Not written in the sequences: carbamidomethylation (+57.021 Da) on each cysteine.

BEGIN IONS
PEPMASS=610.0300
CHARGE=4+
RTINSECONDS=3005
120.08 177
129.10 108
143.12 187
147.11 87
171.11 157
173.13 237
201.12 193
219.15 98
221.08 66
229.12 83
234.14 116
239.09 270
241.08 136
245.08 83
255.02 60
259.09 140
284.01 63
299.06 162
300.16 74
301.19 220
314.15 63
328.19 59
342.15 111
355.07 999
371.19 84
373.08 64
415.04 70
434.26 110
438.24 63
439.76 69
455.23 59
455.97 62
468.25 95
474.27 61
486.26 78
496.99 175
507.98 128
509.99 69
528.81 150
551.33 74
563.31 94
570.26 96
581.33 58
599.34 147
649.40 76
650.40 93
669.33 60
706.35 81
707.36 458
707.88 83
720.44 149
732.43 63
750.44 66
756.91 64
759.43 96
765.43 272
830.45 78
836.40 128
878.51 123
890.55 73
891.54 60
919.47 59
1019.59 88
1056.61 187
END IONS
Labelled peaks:
707.36 → y7
173.13 → a2
201.12 → b2
599.34 → b6
836.40 → y8
234.14 → y2
434.26 → y4
129.10 → y1-H2O
468.25 → b5-H2O
563.31 → y5
147.11 → y1
486.26 → b5
300.16 → int(EGI)
581.33 → b6-H2O
Peptide: SIVEGIIEEEEEDEEGSESISK, 90%
Mass error: -0.3 ppm | Share of listed intensity explained: 24% | Backbone bonds with an ion: 9 of 21 | Neutral mass: 2436.091 Da | Order not shown by the fragments: S1-I2, V3-G5, I7-E14, G16-S17, S19-I20

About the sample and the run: Source species: Homo sapiens. The sample was digested using trypsin. Fragment ions were generated by HCD.